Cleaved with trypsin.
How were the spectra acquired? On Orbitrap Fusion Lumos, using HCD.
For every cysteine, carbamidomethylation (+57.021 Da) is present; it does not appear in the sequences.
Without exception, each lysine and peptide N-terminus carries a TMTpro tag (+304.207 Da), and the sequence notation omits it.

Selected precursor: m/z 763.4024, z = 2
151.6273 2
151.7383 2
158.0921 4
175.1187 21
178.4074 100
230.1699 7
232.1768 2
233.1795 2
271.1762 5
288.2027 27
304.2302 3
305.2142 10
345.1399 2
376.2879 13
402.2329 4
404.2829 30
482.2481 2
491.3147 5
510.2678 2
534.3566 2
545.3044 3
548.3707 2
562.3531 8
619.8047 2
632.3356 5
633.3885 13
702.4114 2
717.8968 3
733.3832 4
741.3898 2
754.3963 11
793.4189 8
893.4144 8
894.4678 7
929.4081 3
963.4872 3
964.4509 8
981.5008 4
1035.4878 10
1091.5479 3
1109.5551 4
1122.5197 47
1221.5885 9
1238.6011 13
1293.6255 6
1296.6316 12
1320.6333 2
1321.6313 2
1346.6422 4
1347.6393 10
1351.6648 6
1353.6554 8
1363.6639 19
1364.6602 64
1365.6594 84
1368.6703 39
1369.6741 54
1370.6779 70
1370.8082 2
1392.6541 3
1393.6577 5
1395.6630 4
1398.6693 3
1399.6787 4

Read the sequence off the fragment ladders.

Precursor neutral mass is 1524.790 Da (m/z 763.4024, charge state 2+).

y ladder from the C-terminus, baseline water + proton = 19.018:
y1 175.1187: +156.1009 = R
y2 288.2027: +113.0840 = L/I
y4 545.3044: +257.1017 = a gap consistent with A + W, or C(+57.02) + P, or E + Q
y5 632.3356: +87.0312 = S
y6 733.3832: +101.0476 = T
y7 893.4144: +160.0312 = C(+57.02)
y8 964.4509: +71.0365 = A
y9 1035.4878: +71.0369 = A
y10 1122.5197: +87.0319 = S
MH+ - last y ion: 403.28 = V with the terminal +304.21

b fragments, read from the N-terminus, starting with one proton (1.007):
b1 404.2829: +403.2756 = V with the terminal +304.21
b2 491.3147: +87.0318 = S
b3 562.3531: +71.0384 = A
b4 633.3885: +71.0354 = A
b5 793.4189: +160.0304 = C(+57.02)
b6 894.4678: +101.0489 = T
b7 981.5008: +87.0330 = S
b8 1109.5551: +128.0543 = Q
b9 1238.6011: +129.0460 = E
Last b ion to MH+ minus water: 269.19 = a gap consistent with L/I + R

The peptide assignment is VSAACTSQELR, for which the calculated mass is 1524.789 Da. Caveat: nothing in these steps tells L from I.

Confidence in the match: 99%
Explained peaks: {"y1-17": 158.0921, "y1": 175.1187, "y2-17": 271.1762, "y2": 288.2027, "intact tag": 305.2142, "internal SQE": 345.1399, "a1": 376.2879, "b1": 404.2829, "b2": 491.3147, "a3": 534.3566, "y4": 545.3044, "b3": 562.3531, "y5": 632.3356, "b4": 633.3885, "y6": 733.3832, "prec-18(2+)": 754.3963, "b5": 793.4189, "y7": 893.4144, "b6": 894.4678, "b7-18": 963.4872, "y8": 964.4509, "b7": 981.5008, "y9": 1035.4878, "b8-18": 1091.5479, "b8": 1109.5551, "y10": 1122.5197, "b9": 1238.6011}